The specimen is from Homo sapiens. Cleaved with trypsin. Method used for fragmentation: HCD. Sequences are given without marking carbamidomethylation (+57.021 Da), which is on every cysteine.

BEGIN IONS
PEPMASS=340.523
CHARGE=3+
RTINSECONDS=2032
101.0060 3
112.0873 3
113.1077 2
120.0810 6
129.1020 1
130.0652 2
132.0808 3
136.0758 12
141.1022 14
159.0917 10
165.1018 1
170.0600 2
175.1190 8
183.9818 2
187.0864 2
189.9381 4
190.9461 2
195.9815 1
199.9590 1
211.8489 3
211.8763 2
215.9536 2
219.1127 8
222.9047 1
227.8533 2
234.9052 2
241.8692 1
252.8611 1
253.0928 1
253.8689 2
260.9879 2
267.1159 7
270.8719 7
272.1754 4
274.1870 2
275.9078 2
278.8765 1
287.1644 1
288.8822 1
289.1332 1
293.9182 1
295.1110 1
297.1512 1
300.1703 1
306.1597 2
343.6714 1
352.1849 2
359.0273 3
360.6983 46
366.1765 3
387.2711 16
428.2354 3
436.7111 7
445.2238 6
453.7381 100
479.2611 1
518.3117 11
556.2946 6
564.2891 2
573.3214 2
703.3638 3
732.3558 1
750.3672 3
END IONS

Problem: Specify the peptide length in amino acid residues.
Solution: Its length is 7 residues.

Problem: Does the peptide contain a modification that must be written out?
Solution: No, nothing to report.

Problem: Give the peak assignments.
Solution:
- y1+ +R, 175.1190
- y4+ +QNR, 573.3214
- y4++, 287.1644
- y5++ +F, 360.6983
- y6++ +W, 453.7381
- b2+ +IW, 300.1703
- y3-NH3+, 428.2354
- y4-NH3+, 556.2946
- y5-NH3+, 703.3638
- y5-NH3++, 352.1849
- y6-NH3++, 445.2238
- a2+, 272.1754
- immonium R-NH3, 112.0873
- immonium F, 120.0810
- immonium W, 159.0917

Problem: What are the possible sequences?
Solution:
* IWFQNRR, 90%
* LWFQNRR, 5%

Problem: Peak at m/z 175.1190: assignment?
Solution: At m/z 175.1190 the ion is y1+, which denotes the last residue (R), charge 1+.

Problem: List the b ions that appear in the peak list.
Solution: b2.

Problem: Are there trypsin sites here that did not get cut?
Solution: Missed cleavage count: 1; located after R6.